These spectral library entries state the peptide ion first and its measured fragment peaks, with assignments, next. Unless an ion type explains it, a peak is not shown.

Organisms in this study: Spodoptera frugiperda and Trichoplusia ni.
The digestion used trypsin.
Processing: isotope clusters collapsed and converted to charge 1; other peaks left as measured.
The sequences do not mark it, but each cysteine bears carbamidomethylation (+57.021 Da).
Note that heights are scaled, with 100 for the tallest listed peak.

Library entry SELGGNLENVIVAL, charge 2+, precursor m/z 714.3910
[132.102,26.5] y(1)
[143.118,9.9] internal-LG-CO
[171.113,19.3] internal-LG
[185.165,3.6] internal-VI-CO
[189.087,14.4] a(2)
[203.139,46.8] y(2)
[213.160,11.3] internal-VI
[217.082,29.2] b(2)
[244.094,2.5] internal-EN
[302.208,7.9] y(3)
[330.166,4.8] b(3)
[342.175,4.4] internal-LGGN
[343.159,2.5] internal-ENV
[471.220,3.3] internal-NLEN
[541.229,7.9] b(6)-NH3
[653.332,3.9] b(7)-H2O
[671.341,9.2] b(7)
[783.349,4.4] b(8)-NH3
[897.403,12.3] b(9)-NH3
[914.423,41.1] b(9)
[985.500,4.0] a(10)
[995.485,8.4] b(10)-H2O
[996.466,34.9] b(10)-NH3
[1013.491,100.0] b(10)
[1109.545,14.2] b(11)-NH3
[1126.574,17.7] b(11)
Est. probability: 99%

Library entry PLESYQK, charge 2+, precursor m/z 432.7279
[129.102,16.0] y(1)-H2O
[130.087,2.9] y(1)-NH3
[136.076,7.1] imm(Y)
[147.113,15.0] y(1)
[183.149,74.1] a(2)
[211.145,27.8] b(2)
[257.162,11.5] y(2)-H2O
[258.144,5.9] y(2)-NH3
[275.171,6.6] y(2)
[318.658,3.3] y(5)-H2O^2+
[340.185,5.2] b(3)
[427.222,5.2] b(4)
[438.238,5.2] y(3)
[525.268,14.3] y(4)
[636.308,41.3] y(5)-H2O
[654.311,100.0] y(5)
[767.393,92.4] y(6)
Est. probability: 99%

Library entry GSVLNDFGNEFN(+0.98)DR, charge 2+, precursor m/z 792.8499
[120.081,3.1] imm(F)
[175.120,30.2] y(1)
[185.165,4.6] internal-VL-CO
[213.159,2.5] internal-VL
[226.119,46.4] b(3)-H2O
[244.129,12.9] b(3)
[290.146,100.0] y(2)
[343.164,4.0] internal-LND
[387.162,3.0] y(3)-H2O
[405.173,19.4] y(3)
[552.242,14.4] y(4)
[681.286,3.7] y(5)
[852.350,52.3] y(7)
[999.423,52.2] y(8)
[1114.439,33.7] y(9)
[1228.484,67.1] y(10)
[1341.573,14.8] y(11)
Est. probability: 99%

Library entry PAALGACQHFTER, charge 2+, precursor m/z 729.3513
[141.103,10.9] a(2)
[169.097,22.9] b(2)
[175.119,8.2] y(1)
[240.134,41.4] b(3)
[304.163,3.0] y(2)
[313.188,1.3] internal-AALG
[325.224,9.7] a(4)
[353.217,3.8] b(4)
[405.208,5.0] y(3)
[410.239,1.4] b(5)
[552.279,7.2] y(4)
[553.247,8.0] y(9)^2+
[689.340,13.2] y(5)
[720.845,1.3] parent-NH3^2+
[800.375,1.1] y(6)-NH3
[817.400,7.8] y(6)
[906.435,2.9] b(9)
[977.425,22.1] y(7)
[1048.458,16.5] y(8)
[1088.468,4.4] y(9)-NH3
[1105.485,100.0] y(9)
[1218.570,45.4] y(10)
[1289.606,32.4] y(11)
[1360.644,25.1] y(12)
Est. probability: 99%

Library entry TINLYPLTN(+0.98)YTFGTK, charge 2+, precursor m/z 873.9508
[136.075,6.2] imm(Y)
[183.149,2.9] internal-PL-CO
[187.144,17.1] a(2)
[200.140,10.5] internal-IN-CO
[211.144,1.7] internal-PL
[215.139,14.8] b(2)
[228.134,9.9] internal-IN
[305.183,3.1] y(3)
[311.173,2.2] b(3)-H2O
[329.182,46.7] b(3)
[414.273,6.2] a(4)
[424.256,1.8] b(4)-H2O
[442.270,10.6] b(4)
[452.248,5.1] y(4)
[553.306,10.6] y(5)
[590.282,2.8] internal-PLTN(+0.98)Y
[716.359,29.8] y(6)
[831.382,14.2] y(7)
[932.435,14.3] y(8)
[1045.521,5.9] y(9)
[1124.563,8.1] y(10)-H2O
[1142.574,100.0] y(10)
[1305.634,13.0] y(11)
Est. probability: 99%

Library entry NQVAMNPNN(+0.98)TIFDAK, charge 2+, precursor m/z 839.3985
[129.103,2.6] y(1)-H2O
[147.113,2.5] y(1)
[212.103,3.2] internal-NP
[215.114,4.1] a(2)
[218.150,11.6] y(2)
[226.083,25.7] b(2)-NH3
[243.109,89.5] b(2)
[246.091,3.8] internal-MN
[317.129,3.4] internal-AMN
[325.150,12.7] b(3)-NH3
[327.130,9.0] internal-PNN(+0.98)
[333.178,6.1] y(3)
[342.178,52.5] b(3)
[396.188,9.4] b(4)-NH3
[413.215,23.8] b(4)
[428.178,11.2] internal-PNN(+0.98)T
[480.246,22.5] y(4)
[510.751,2.9] y(9)^2+
[541.264,5.5] internal-PNN(+0.98)TI
[544.256,3.3] b(5)
[593.333,9.0] y(5)
[688.330,4.8] internal-PNN(+0.98)TIF
[694.379,15.6] y(6)
[809.406,9.4] y(7)
[923.448,7.6] y(8)
[1002.494,5.4] y(9)-H2O
[1003.482,4.8] y(9)-NH3
[1020.501,100.0] y(9)
[1117.513,7.1] y(10)-NH3
[1134.544,38.6] y(10)
[1265.584,31.2] y(11)
[1319.600,3.0] y(12)-NH3
[1336.623,52.7] y(12)
[1435.692,23.9] y(13)
Est. probability: 98%